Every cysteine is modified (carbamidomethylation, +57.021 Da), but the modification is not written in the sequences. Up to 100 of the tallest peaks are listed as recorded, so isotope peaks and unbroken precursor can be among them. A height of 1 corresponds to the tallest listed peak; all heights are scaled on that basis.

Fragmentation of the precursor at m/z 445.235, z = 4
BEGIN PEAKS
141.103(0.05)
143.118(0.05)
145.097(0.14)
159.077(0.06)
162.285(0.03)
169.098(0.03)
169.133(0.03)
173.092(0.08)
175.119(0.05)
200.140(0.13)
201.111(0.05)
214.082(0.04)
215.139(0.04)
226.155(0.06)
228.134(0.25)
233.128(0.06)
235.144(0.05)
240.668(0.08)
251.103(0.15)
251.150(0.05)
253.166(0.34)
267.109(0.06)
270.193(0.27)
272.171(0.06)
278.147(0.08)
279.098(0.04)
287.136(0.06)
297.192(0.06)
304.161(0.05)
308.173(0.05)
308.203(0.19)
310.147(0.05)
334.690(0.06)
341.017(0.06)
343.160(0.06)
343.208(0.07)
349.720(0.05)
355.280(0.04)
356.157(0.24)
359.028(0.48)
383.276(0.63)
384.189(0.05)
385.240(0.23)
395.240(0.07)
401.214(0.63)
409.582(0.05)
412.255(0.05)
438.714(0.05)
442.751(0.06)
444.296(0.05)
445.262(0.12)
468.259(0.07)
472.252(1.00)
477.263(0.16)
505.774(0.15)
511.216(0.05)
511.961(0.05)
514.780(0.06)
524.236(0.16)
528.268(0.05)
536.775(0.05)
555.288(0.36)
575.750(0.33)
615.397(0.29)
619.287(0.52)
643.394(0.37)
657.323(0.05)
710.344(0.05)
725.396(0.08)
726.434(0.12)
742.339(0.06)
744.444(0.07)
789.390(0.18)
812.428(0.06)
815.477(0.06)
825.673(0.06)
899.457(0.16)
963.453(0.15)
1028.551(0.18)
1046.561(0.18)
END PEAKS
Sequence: IRLPYTASSGLM[Oxidation]APRE
Chance of being right: 0.99
Other possibilities: n/a
PTMs: oxidation on M12; Formula: C77H128N22O24S; Calculated monoisotopic mass: 1776.9193 Da; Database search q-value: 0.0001; Protein: V-type proton ATPase subunit S1 (Atp6ap1, Q9R1Q9); Protein positions: 173-188; Organism: Mus musculus
Fragment assignments: y2+ 304.161, y3+ 401.214, y3++ 201.111, y4+ 472.252, y5+ 619.287, y5++ 310.147, y7+ 789.390, y8++ 438.714, y9+ 963.453, b2+ 270.193, b3+ 383.276, b4++ 240.668, b5+ 643.394, b6+ 744.444, b7+ 815.477, b10+ 1046.561, y2-NH3+ 287.136, y3-NH3+ 384.189, y5-CH4SO+ 555.288, y5-CH4SO++ 278.147, y7-CH4SO+ 725.396, y8-CH4SO+ 812.428, y9-CH4SO+ 899.457, b2-NH3+ 253.166, b6-H2O+ 726.434, b8-H2O++ 442.751, b10-H2O+ 1028.551, b10-H2O++ 514.780, a3+ 355.280, a5+ 615.397, internal AP-CO 141.103, internal TA-CO 145.097, internal AS 159.077, internal AP 169.098, internal TA 173.092

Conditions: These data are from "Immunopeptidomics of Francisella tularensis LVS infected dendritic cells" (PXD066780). Measurement was carried out with no protease digestion. The peptides were measured on Q Exactive.